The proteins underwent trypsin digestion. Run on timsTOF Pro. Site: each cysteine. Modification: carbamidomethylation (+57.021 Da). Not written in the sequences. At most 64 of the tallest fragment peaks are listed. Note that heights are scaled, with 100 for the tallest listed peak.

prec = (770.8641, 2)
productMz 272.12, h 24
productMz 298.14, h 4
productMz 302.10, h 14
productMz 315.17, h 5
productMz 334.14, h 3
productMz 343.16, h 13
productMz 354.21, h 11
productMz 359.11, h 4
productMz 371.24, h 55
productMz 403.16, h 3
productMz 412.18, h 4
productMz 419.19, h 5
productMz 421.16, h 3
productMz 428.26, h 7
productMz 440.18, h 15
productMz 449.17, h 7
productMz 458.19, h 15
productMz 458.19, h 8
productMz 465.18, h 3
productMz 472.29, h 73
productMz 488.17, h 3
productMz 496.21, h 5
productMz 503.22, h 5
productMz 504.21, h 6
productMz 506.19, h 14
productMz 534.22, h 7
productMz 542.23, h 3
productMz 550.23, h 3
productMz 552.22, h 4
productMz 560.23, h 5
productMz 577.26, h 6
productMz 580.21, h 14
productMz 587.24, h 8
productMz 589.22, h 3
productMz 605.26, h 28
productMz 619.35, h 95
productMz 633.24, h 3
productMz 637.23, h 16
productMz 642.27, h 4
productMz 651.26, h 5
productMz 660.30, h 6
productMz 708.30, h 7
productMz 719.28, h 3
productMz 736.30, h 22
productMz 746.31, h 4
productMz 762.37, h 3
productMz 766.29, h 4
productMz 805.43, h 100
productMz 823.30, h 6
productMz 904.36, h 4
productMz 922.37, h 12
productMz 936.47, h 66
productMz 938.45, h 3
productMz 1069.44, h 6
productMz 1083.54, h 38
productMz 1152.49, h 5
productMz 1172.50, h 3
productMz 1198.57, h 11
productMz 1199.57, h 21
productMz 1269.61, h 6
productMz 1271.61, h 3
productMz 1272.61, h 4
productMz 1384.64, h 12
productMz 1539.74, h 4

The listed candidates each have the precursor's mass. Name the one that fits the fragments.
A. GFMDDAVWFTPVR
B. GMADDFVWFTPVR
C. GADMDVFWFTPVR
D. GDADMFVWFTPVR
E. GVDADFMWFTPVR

E, peptide GVDADFMWFTPVR. Ion matches (b and y): 8 for A, 8 for B, 8 for C, 9 for D and 16 for E.

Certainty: confident, 99%
Assigned peaks: b3 272.12 | DAD internal 302.10 | a4 315.17 | b4 343.16 | y3-NH3 354.21 | y3 371.24 | b5-H2O 440.18 | DADF internal 449.17 | b5 458.19 | ADFM internal 465.18 | y4 472.29 | a6 577.26 | b6-H2O 587.24 | b6 605.26 | y5 619.35 | a7 708.30 | b7 736.30 | y6 805.43 | b8-H2O 904.36 | b8 922.37 | y7 936.47 | b9 1069.44 | y8 1083.54 | b10-H2O 1152.49 | y9 1198.57 | y10 1269.61 | y11 1384.64